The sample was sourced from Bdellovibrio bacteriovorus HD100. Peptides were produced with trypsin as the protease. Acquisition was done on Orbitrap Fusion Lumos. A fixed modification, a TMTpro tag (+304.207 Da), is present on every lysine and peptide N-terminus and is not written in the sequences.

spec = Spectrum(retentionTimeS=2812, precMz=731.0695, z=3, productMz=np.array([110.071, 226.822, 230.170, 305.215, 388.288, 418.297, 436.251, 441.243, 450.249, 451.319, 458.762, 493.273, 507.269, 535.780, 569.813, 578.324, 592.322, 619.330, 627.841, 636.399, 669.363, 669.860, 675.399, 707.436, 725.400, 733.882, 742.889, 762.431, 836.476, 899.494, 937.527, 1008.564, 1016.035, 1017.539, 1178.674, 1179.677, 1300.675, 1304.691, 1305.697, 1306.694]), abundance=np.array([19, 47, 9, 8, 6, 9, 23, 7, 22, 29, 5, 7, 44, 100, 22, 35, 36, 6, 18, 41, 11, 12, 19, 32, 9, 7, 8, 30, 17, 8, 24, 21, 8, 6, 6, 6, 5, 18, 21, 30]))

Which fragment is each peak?
451.319 = y1 +K; 636.399 = y3 +GQ; 707.436 = y4 +A; 836.476 = y5 +E; 937.527 = y6 +T; 1008.564 = y7 +A; 1178.674 = y9 +GL; 418.297 = b1 +L; 675.399 = b3 +EQ; 762.431 = b4 +S; 899.494 = b5 +H; 450.249 = b5^2; 507.269 = b6^2 +N; 535.780 = b7^2 +G; 592.322 = b8^2 +L; 627.841 = b9^2 +A; 742.889 = b11^2 +TE; 441.243 = b5-18^2; 619.330 = b9-17^2; 669.363 = b10-18^2; 733.882 = b11-18^2; 725.400 = p-17^3; 110.071 = H immonium; 305.215 = tag ion; 669.860 = b10-18^2 13C; 1179.677 = y9 13C

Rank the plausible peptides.
#1 LEQSHNGLATEAGQK - firm, 99%

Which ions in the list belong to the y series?
y1, y3, y4, y5, y6, y7 and y9.

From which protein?
Uncharacterized protein (Bd3261, Q6MIA5), residues 97 to 111.